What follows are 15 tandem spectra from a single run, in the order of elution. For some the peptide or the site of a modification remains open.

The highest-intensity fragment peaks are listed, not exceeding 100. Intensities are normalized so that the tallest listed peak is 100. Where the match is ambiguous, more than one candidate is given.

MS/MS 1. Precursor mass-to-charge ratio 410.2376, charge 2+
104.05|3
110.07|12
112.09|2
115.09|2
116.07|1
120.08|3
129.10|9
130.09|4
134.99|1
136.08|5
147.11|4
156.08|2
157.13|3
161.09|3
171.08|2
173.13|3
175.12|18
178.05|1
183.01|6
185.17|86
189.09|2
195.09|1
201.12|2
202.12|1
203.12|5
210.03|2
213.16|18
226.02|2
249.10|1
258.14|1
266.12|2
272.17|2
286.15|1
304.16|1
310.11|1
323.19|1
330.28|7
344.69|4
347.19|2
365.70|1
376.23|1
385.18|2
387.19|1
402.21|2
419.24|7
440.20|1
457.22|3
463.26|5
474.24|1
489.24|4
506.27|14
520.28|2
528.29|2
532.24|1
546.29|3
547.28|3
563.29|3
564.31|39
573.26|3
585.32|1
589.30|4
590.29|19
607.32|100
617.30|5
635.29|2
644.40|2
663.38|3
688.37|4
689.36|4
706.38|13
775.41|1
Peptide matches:
1) LVTSSR(cit)R (strong, 90%)
Mass error: -0.4 ppm
Explained intensity: 65%
Annotation: y1 175.12, y3 419.24, y4 506.27, y5 607.32, y5++ 304.16, y6 706.38, b2 213.16, y3-NH3 402.21, y4-NH3 489.24, y5-H2O 589.30, y5-NH3 590.29, y6-H2O 688.37, y6-NH3 689.36, y6-H2O++ 344.69, a2 185.17, internal TS-CO 161.09, internal TS-H2O 171.08, internal VT-CO 173.13, internal TS 189.09, internal VT 201.12, Imm-R-NH3 112.09

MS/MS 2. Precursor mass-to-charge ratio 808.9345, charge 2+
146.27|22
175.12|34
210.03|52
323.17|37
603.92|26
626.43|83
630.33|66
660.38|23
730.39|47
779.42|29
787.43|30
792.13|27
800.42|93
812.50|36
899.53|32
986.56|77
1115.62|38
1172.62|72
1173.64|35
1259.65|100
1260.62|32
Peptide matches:
1) RSLSGESSGEPLIKR selected as M+1 (strong, 90%)
Explained intensity: 59%
Annotation: y1 175.12, y5 626.43, y7 812.50, y8 899.53, y9 986.56, y10 1115.62, y11 1172.62, y12 1259.65, y14++ 730.39, b6 630.33

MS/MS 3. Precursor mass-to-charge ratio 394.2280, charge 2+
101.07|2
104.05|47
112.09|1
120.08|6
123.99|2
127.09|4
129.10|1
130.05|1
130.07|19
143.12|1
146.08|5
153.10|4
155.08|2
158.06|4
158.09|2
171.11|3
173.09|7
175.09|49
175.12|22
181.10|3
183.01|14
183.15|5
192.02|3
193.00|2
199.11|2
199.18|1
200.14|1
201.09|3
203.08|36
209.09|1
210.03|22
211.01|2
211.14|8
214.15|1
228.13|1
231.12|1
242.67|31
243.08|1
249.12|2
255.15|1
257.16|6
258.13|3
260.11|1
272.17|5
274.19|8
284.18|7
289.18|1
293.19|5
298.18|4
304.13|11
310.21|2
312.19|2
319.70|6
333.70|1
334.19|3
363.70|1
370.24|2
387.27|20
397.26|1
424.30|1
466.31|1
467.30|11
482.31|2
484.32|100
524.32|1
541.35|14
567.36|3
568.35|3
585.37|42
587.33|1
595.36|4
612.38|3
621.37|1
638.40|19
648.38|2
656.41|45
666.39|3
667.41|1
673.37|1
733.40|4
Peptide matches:
1) MATPLVR (very strong, 99%)
Mass error: -0.9 ppm
Explained intensity: 76%
Specificity: one end was not made by the enzyme
Annotation: y1 175.12, y2 274.19, y3 387.27, y4 484.32, y4++ 242.67, y5 585.37, y5++ 293.19, y6 656.41, b2 203.08, b3 304.13, y1-NH3 158.09, y2-NH3 257.16, y3-NH3 370.24, y4-H2O 466.31, y4-NH3 467.30, y5-H2O 567.36, y5-NH3 568.35, y5-H2O++ 284.18, y6-H2O 638.40, y6-H2O++ 319.70, a2 175.09, internal AT-H2O 155.08, internal TP-CO 171.11, internal AT 173.09, internal TP-H2O 181.10, internal PL-CO 183.15, internal TP 199.11, internal PL 211.14, internal PLV 310.21, internal TPL 312.19, Imm-M 104.05, Imm-R-NH3 112.09

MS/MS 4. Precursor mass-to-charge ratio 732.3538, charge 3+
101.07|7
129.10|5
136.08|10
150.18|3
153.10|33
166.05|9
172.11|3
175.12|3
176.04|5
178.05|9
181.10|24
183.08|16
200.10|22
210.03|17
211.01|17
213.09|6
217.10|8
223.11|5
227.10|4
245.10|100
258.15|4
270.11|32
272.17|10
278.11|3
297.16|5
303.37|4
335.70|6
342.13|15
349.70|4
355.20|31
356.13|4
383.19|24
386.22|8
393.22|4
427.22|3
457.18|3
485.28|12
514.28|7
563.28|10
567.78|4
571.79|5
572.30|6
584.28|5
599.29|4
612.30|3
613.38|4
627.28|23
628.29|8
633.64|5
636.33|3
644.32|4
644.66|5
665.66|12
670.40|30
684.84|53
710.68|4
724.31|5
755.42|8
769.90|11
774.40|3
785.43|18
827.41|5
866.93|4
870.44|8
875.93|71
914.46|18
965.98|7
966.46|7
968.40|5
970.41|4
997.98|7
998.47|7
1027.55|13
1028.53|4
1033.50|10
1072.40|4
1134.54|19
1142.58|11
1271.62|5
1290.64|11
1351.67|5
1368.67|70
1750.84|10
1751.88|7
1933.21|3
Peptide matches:
1) AQPM(ox)PDGLPEDIEDGKVNPR selected as M+1 (very strong, 99%)
Explained intensity: 64%
Annotation: y1 175.12, y2 272.17, y3 386.22, y4 485.28, y5 613.38, y6 670.40, y6++ 335.70, y7 785.43, y7++ 393.22, y8 914.46, y9 1027.55, y9++ 514.28, y10 1142.58, y10++ 571.79, y11 1271.62, y12 1368.67, y12++ 684.84, y14++ 769.90, y15++ 827.41, y16 1750.84, y16++ 875.93, y18++ 997.98, y18+++ 665.66, b2 200.10, b3 297.16, y10-NH3++ 563.28, y16-H2O++ 866.93, y18-CH4SO++ 965.98, b2-NH3 183.08, a2 172.11, internal PD 213.09, internal PM(ox)-CO 217.10, internal PE 227.10, internal PM(ox) 245.10, internal PDG 270.11, internal PED 342.13, internal PDGL 383.19, internal PM(ox)PD 457.18, Imm-Q 101.07, y10++ isotope 572.30

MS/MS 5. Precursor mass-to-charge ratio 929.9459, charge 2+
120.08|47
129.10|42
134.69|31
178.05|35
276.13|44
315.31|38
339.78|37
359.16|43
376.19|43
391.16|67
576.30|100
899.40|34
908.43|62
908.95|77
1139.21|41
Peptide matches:
1) FQDYKDSLERSLNDK selected as M+1 (very weak, 25%)
2) FQDYKDSLERSLN(deam)DK (very weak, 10%)
3) something unlisted (moderate, 65%)
The 1 Da shift has two readings: isotope or deamidation.
Annotation, assuming the first: y3 376.19, y5 576.30, b2 276.13, b3 391.16, y1-H2O 129.10, y3-NH3 359.16, Imm-F 120.08

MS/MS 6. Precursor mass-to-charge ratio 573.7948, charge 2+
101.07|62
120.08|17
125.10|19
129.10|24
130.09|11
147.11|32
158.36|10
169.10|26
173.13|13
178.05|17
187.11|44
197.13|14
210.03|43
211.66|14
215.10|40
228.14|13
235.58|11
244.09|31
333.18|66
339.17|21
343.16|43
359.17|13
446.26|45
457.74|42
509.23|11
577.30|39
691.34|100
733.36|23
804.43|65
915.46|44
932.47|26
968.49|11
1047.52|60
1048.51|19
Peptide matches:
1) VDQLNMLGEK (very strong, 99%)
Mass error: -0.0 ppm
Explained intensity: 75%
From protein: Signal transducer and activator of transcription 1-alpha/beta (STAT1, P42224)
Location: 516-525
Specificity: one end was not made by the enzyme
Annotation: y1 147.11, y3 333.18, y4 446.26, y5 577.30, y6 691.34, y7 804.43, y8 932.47, y9 1047.52, b2 215.10, b3 343.16, y1-H2O 129.10, y1-NH3 130.09, y8-NH3 915.46, y8-H2O++ 457.74, a2 187.11, internal LN 228.14, internal DQ 244.09, internal LNM 359.17, Imm-Q 101.07

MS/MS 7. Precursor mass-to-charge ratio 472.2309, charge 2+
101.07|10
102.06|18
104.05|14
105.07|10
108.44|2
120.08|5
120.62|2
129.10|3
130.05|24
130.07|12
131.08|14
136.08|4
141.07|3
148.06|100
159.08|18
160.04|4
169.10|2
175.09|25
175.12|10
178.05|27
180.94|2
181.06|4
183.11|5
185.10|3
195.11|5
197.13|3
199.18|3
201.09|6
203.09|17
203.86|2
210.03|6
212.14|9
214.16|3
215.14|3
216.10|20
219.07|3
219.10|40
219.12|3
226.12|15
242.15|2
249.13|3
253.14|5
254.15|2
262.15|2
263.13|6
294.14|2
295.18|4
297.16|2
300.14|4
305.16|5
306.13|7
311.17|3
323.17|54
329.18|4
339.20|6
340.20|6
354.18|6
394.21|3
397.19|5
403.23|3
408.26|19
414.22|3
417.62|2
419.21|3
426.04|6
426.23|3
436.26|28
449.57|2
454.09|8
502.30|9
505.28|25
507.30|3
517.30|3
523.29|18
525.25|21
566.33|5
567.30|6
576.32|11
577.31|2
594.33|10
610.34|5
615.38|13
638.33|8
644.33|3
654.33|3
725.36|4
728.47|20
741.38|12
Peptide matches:
1) MAPPQISAE (very strong, 99%)
Mass error: -0.9 ppm
Explained intensity: 53%
Specificity: one end was not made by the enzyme
Annotation: y1 148.06, y2 219.10, y3 306.13, y4 419.21, y6 644.33, y7 741.38, b2 203.09, b3 300.14, b4 397.19, b5 525.25, b6 638.33, y1-H2O 130.05, y2-H2O 201.09, a2 175.09, a6 610.34, internal QIS-H2O 311.17, internal PPQ 323.17, internal QIS 329.18, internal PQI 339.20, internal APPQ 394.21, internal PQIS 426.23, internal PPQI 436.26, internal PPQIS 523.29, internal PPQISA 594.33, Imm-Q 101.07, Imm-E 102.06, Imm-M 104.05

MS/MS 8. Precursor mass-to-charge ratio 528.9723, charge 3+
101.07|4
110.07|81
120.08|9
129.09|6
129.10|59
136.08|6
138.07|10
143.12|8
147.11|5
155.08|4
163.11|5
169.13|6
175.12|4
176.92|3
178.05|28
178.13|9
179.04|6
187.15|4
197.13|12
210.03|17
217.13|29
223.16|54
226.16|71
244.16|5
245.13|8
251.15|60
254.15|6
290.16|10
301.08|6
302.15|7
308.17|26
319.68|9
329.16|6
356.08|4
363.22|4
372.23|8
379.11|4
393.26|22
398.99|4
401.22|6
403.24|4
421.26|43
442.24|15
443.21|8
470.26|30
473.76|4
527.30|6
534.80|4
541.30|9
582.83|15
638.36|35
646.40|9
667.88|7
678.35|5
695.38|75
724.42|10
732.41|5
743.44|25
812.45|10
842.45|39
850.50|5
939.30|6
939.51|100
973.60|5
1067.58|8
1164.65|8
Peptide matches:
1) HLGIPKPFGPVIN(-nh3)GR (moderate, 70%)
2) something unlisted (very weak, 30%)
Annotation: y1 175.12, y3 329.16, y4 442.24, y5 541.30, y6 638.36, y6++ 319.68, y7 695.38, y8 842.45, y9 939.51, y9++ 470.26, y11 1164.65, y11++ 582.83, y13++ 667.88, y14++ 724.42, b2 251.15, b3 308.17, b4 421.26, b6 646.40, b7++ 372.23, y7-NH3 678.35, b3-H2O 290.16, b4-H2O 403.24, b7-H2O++ 363.22, a2 223.16, a4 393.26, internal GP 155.08, internal PV-CO 169.13, internal PV 197.13, internal PF-CO 217.13, internal PK 226.16, internal PF 245.13, internal GPV 254.15, internal PFG 302.15, internal FGPV 401.22, Imm-H 110.07, Imm-F 120.08

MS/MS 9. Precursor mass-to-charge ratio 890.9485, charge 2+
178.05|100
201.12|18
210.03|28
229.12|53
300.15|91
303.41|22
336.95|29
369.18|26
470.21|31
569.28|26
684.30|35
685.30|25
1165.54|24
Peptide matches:
1) IDAVTVQN(deam)VRDVC(cam)YK (weak, 55%)
2) IDAVTVQ(deam)NVRDVC(cam)YK (very weak, 15%)
3) something unlisted (very weak, 30%)
Annotation, assuming the first: y3 470.21, y4 569.28, y5 684.30, b2 229.12, b3 300.15, y9-NH3 1165.54, a2 201.12

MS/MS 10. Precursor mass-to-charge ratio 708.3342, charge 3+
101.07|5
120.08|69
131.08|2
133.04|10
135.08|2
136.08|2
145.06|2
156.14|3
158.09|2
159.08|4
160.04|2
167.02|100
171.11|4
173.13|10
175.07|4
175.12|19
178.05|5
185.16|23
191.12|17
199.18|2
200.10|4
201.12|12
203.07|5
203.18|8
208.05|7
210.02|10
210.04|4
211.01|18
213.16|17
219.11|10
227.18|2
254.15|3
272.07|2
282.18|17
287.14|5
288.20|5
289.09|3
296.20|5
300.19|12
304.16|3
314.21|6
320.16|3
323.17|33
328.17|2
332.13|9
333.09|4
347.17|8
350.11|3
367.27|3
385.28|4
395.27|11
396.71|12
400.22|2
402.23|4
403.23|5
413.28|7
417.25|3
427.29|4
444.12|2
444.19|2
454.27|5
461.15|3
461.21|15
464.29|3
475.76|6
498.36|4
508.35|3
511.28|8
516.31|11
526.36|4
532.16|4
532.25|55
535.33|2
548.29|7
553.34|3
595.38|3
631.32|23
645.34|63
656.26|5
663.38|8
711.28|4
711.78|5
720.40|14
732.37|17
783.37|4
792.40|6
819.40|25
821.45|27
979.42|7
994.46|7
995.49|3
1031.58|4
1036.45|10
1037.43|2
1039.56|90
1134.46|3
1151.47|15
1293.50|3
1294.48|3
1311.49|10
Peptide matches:
1) VLSILSAQC(cam)N(deam)GC(cam)STVANGDR (strong, 90%)
Mass error: +1.2 ppm
Explained intensity: 36%
Annotation: y1 175.12, y3 347.17, y4 461.21, y5 532.25, y6 631.32, y7 732.37, y8 819.40, y9 979.42, y10 1036.45, y11 1151.47, y12 1311.49, y12++ 656.26, b2 213.16, b3 300.19, b4 413.28, b5 526.36, y1-NH3 158.09, y4-NH3 444.19, y11-NH3 1134.46, y12-H2O 1293.50, y12-NH3 1294.48, y13-H2O++ 711.28, y13-NH3++ 711.78, b3-H2O 282.18, b4-H2O 395.27, b5-H2O 508.35, b6-H2O 595.38, a2 185.16, a4 385.28, a5 498.36, internal SAQ 287.14, internal LSI-H2O 296.20, internal LSI 314.21, internal C(cam)N(deam)G 333.09, internal LSAQ 400.22, internal LSIL 427.29, internal QC(cam)N(deam)G 461.15, Imm-Q 101.07, Imm-C(cam) 133.04

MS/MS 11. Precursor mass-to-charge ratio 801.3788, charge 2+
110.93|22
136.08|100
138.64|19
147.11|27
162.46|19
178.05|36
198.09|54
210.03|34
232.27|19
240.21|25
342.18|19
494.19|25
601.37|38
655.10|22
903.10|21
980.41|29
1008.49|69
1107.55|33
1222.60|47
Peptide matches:
1) GSAYDVDYELNNLK selected as M+1 (strong, 90%)
Explained intensity: 60%
Annotation: y1 147.11, y5 601.37, y8 1008.49, y9 1107.55, y10 1222.60, b5 494.19, b3-H2O 198.09, Imm-Y 136.08

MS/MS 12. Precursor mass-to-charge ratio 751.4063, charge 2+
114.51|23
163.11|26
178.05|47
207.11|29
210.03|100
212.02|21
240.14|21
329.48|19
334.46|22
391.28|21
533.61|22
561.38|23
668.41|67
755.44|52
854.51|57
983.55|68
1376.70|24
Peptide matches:
1) SFGNLEVSPPVTVR (strong, 90%)
Mass error: +2.9 ppm
Explained intensity: 42%
From protein: Protein-arginine deiminase type-4 (PADI4, Q9UM07)
Location: 406-419
Specificity: one end was not made by the enzyme
Annotation: y6 668.41, y7 755.44, y8 854.51, y9 983.55, a2 207.11

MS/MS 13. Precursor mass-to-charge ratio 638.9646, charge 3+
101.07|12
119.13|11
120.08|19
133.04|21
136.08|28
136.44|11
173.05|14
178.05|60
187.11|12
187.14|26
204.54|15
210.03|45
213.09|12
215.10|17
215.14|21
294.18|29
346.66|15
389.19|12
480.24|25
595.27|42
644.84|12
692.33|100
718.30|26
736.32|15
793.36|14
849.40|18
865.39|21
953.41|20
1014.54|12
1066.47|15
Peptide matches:
1) LTGDGEYILC(cam)TPN(deam)GEFK (very strong, 98%)
Mass error: +0.1 ppm
Explained intensity: 66%
Annotation: y2 294.18, y4 480.24, y5 595.27, y6 692.33, y6++ 346.66, y7 793.36, y8 953.41, y9 1066.47, b2 215.14, b7 736.32, b8 849.40, b7-H2O 718.30, a2 187.14, internal GD 173.05, internal PN(deam) 213.09, Imm-F 120.08, Imm-C(cam) 133.04, Imm-Y 136.08

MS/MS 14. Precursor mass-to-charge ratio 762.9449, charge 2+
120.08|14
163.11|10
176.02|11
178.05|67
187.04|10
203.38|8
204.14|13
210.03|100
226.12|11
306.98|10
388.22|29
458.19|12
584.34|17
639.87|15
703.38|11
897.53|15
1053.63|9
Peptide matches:
1) VFPQGVTIVPVPSGK (moderate, 65%)
2) VFPQGVTVVPLPSGK (very weak, 25%)
The evidence is split between these peptides.
Annotation, assuming the first: y2 204.14, y4 388.22, y6 584.34, y9 897.53, y11 1053.63, y13++ 639.87, Imm-F 120.08

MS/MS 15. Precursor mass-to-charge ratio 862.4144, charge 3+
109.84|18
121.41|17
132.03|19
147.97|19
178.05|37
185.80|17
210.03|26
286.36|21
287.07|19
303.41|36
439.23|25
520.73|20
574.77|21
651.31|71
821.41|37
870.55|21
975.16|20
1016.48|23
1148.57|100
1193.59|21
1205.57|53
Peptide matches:
1) YLYDRC(cam)PAVAAVGPTEGLPDYTR selected as M+1 (weak, 60%)
2) something unlisted (weak, 40%)
Annotation: y3 439.23, y5 651.31, y7 821.41, y10 1148.57, y10++ 574.77, y11 1205.57

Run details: Digestion enzyme: trypsin. Recorded with HCD fragmentation (instrument: Q Exactive).